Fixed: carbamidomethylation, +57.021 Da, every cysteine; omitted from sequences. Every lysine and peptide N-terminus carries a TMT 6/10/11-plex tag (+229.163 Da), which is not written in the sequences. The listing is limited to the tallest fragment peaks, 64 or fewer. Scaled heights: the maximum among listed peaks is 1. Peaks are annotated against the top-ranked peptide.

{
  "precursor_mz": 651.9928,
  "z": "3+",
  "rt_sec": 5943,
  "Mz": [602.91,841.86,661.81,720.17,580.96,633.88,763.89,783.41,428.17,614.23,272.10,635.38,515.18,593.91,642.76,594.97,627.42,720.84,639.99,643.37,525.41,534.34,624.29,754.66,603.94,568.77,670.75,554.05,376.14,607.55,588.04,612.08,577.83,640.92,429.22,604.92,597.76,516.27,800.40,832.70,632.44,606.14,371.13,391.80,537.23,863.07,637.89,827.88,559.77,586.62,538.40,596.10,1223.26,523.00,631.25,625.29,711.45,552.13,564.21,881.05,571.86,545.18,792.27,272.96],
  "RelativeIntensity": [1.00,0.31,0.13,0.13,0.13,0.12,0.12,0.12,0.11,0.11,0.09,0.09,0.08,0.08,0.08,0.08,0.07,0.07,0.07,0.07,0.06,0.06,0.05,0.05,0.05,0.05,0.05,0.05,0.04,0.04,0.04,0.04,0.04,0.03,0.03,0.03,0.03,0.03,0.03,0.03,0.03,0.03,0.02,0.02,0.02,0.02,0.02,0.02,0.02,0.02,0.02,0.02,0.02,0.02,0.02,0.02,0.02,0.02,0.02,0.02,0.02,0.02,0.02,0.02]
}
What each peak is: y2 +PR = 272.10; y3 +V = 371.13; y4 +G = 428.17; y5 +S = 515.18; y6 +V = 614.23; y8 +SV = 800.40; y10(2+) +WS = 537.23; b8(2+) = 534.34; b9(2+) +S = 577.83; b13(2+) = 763.89; b15(2+) +GV = 841.86; b5-H3PO4 = 625.29; b11-H2O(2+) = 661.81; b7-H3PO4 or b14-H2O(2+) = 783.41; y4 iso1 = 429.22; y5 iso1 = 516.27
Putative peptide: TS[+79.9663]PAGGTWSSVVSGVPR
Probability correct: 0.70
Competing matches: TSPAGGT[+79.9663]WSSVVSGVPR, 0.20; T[+79.9663]SPAGGTWSSVVSGVPR, 0.05
The fragments leave the site open.
Taxon: Mus musculus; Precursor neutral mass: 1952.957 Da

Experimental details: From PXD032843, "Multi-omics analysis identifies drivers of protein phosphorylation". The material is from Mus musculus. Proteins were subjected to digestion with trypsin. MS2 fragmentation method: CID. Fragments were measured at unit resolution, so match them within 0.5 m/z.